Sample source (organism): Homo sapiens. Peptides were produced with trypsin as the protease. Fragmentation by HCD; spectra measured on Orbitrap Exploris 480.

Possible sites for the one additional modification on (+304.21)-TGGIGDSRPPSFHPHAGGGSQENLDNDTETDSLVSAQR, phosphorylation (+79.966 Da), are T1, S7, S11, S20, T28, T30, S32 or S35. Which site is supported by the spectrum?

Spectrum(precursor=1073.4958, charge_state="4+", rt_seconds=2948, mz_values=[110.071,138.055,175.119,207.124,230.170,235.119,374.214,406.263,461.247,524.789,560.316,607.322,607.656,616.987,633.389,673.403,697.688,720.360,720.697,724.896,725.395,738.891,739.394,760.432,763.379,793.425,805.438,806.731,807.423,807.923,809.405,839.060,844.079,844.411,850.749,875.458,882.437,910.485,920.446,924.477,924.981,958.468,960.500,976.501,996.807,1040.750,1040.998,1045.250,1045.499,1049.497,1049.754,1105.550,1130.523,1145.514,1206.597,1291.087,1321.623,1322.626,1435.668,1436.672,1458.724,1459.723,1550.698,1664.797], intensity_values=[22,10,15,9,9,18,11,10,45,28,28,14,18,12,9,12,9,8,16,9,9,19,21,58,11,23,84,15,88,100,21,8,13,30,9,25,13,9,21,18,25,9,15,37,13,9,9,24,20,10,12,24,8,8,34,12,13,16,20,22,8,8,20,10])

It sits on S20: (+304.21)-TGGIGDSRPPSFHPHAGGGS(+79.97)QENLDNDTETDSLVSAQR. When tested against y11 at 1206.597, y13 at 1435.668 and y14 at 1550.698, the placement at S20 holds and the placement at T28 does not. Looking at b12++ at 738.891, b13++ at 807.423 and b15++ at 924.477, the match is with S20, not with S11. Take y9 at 976.501, y10 at 1105.550 and y11 at 1206.597: this evidence fits S20 and not T30.

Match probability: 0.99
Peak assignments:
807.923: b13++ isotope
807.423: b13++
805.438: b6
760.432: y7
461.247: y4
976.501: y9
1206.597: y11
524.789: b8++
560.316: y5
875.458: y8
924.981: b15++ isotope
1105.550: y10
1436.672: y13 isotope
110.071: imm. H
739.394: b12++ isotope
1550.698: y14
1435.668: y13
738.891: b12++
235.119: int HP
924.477: b15++
1322.626: y12 isotope
175.119: y1
1321.623: y12
673.403: y6
374.214: y3
406.263: b1
207.124: int HP-CO
633.389: b4